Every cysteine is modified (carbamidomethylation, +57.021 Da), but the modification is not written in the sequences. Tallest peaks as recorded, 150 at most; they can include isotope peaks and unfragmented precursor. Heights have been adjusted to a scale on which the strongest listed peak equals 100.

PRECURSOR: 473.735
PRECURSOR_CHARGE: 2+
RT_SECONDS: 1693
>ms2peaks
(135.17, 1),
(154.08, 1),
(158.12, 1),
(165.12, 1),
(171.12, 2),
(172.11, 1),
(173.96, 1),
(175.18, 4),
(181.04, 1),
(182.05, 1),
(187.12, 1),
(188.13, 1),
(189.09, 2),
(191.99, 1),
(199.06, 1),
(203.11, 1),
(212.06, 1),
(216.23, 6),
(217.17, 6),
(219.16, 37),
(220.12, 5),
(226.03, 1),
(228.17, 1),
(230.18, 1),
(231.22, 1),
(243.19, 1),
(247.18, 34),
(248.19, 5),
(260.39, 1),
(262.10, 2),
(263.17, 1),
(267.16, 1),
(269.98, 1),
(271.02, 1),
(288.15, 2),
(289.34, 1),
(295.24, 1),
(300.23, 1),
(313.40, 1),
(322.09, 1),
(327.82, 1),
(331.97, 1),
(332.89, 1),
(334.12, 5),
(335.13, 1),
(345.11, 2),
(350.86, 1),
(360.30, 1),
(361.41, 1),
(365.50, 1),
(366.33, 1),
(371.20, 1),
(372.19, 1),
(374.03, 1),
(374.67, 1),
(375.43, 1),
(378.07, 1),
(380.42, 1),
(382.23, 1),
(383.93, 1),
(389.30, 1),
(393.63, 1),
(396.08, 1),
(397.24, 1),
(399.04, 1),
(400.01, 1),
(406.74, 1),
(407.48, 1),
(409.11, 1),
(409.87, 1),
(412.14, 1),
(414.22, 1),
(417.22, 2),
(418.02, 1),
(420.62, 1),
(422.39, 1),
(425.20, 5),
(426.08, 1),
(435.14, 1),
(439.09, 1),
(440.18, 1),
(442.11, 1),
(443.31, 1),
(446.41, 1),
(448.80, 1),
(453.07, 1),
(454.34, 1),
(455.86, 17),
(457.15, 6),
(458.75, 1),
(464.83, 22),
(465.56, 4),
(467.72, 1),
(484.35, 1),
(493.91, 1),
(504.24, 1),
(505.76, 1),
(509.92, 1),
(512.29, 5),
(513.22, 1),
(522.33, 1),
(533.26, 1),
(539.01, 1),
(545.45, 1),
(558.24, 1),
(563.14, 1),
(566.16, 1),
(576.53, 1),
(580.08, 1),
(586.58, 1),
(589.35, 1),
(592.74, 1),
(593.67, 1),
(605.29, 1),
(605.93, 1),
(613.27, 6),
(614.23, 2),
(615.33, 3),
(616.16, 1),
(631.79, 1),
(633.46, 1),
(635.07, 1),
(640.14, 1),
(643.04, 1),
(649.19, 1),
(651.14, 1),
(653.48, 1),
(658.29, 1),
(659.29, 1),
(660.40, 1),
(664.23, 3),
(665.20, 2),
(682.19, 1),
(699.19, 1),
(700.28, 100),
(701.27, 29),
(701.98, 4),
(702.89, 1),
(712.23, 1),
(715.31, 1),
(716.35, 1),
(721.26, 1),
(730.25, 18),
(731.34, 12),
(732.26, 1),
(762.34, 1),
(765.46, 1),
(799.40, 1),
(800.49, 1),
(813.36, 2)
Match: FVSTSYSR
P(correct): 0.99
Mods: none
Elemental formula: C42H63N11O14
Theoretical neutral mass: 945.4556 Da
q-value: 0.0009
Protein's organism: Mus musculus
Residues whose order the peaks leave open: F1-V2, Y6-S7
Ion assignments: y6 700.28, a2 219.16, b2 247.18, y6 isotope 701.27, p-18^2+ 464.83, y5 613.27, b3 334.12, y4 512.29, y3 425.20, y1 175.18, b4-18 417.22, y5 isotope 614.23, y3 isotope 426.08, y4 isotope 513.22

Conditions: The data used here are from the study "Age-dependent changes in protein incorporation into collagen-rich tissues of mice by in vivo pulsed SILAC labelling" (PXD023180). In terms of species, the sample is from Mus musculus. The peptides result from digestion with trypsin. Fragmented by CID. Fragment m/z values are accurate only to about 0.5.